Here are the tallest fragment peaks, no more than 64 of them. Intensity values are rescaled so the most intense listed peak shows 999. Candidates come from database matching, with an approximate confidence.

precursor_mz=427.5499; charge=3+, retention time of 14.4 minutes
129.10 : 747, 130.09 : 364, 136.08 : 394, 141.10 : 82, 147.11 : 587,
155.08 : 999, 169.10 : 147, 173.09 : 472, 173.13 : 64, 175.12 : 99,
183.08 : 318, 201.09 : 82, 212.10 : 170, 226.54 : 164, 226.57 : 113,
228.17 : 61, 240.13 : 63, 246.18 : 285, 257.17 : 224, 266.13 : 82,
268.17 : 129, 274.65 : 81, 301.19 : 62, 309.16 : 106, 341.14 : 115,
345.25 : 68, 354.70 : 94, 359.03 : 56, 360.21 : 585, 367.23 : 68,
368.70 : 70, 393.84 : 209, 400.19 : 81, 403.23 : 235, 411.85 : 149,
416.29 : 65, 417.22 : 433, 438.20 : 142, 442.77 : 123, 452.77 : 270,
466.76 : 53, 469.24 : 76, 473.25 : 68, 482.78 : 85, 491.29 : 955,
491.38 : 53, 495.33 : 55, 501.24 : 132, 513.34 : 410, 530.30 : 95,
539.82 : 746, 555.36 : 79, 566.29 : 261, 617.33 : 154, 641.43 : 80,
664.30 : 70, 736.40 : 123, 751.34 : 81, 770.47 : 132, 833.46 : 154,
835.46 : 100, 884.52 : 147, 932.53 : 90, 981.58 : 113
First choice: NRETYSINQR
ID confidence: probable
Other contenders: -
PTMs: none | Chemical formula: C52H85N19O19 | Calculated monoisotopic mass: 1279.6269 Da | Bonds covered: 6 of 9 | Order not shown by the fragments: N1-E3, N8-Q9
Fragment ions: 417.22 [y3+] | 136.08 [imm(Y)] | 617.33 [y5+] | 501.24 [b4+] | 175.12 [y1+] | 530.30 [y4+] | 400.19 [b3+] | 751.34 [b6+] | 664.30 [b5+]
Likely also present: EAPPNEKPAVVK (3+), giving 147.11 [y1+] | 201.09 [b2+] | 246.18 [y2+] | 345.25 [y3+] | 416.29 [y4+] | 513.34 [y5+] | 641.43 [y6+] | 770.47 [y7+] | 884.52 [y8+] | 981.58 [y9+]

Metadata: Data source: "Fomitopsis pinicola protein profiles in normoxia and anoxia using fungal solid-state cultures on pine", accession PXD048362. This one is from Fomitopsis pinicola. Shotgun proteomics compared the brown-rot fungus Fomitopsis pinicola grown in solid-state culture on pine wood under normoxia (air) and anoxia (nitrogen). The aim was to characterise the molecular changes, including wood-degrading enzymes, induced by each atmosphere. Proteins were proteolysed with trypsin. Spectrometer: Orbitrap Exploris 480.